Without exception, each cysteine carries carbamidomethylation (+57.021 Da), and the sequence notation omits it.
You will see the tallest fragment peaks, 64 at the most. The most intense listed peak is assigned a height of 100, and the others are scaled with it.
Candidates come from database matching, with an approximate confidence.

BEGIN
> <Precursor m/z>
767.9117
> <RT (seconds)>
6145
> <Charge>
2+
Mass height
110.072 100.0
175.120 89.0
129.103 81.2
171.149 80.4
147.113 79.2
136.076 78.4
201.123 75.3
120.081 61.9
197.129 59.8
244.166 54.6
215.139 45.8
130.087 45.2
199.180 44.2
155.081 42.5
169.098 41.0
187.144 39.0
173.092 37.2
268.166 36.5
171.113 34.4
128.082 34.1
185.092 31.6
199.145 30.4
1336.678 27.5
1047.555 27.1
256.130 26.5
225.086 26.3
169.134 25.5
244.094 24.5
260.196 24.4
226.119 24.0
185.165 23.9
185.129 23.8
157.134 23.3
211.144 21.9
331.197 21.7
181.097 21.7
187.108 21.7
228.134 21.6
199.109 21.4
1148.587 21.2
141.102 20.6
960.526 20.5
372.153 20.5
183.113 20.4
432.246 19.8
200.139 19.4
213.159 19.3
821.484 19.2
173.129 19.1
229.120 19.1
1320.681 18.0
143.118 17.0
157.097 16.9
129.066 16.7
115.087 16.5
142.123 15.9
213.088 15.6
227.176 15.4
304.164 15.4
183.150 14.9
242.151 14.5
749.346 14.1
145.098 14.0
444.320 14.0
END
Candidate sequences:
1. LTATTSWQTLTSPK (0.99)
Modifications: none; Formula: C68H111N17O23; Error: +3.2 ppm; Bond coverage: 7 of 13; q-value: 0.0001; Species: Caenorhabditis elegans; Observed mass: 1533.809 Da; Order not shown by the fragments: L1-T2, A3-T4, S6-L10
What each peak is: 147.113: y1 +K, 244.166: y2 +P, 331.197: y3 +S, 432.246: y4 +T, 1047.555: y9, 1148.587: y10 +T, 1320.681: y12 +AT, 215.139: b2 +LT, 129.103: y1-18, 130.087: y1-17, 197.129: b2-18, 268.166: b3-18, 187.144: a2

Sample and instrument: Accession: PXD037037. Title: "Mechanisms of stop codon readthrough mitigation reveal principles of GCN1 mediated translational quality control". The study covers Caenorhabditis elegans and Homo sapiens. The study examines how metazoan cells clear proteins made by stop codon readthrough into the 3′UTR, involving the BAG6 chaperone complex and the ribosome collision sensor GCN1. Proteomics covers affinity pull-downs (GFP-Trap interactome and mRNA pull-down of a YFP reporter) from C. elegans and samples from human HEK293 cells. Proteins were subjected to digestion with trypsin. Instrument = Q Exactive HF; fragmentation = HCD.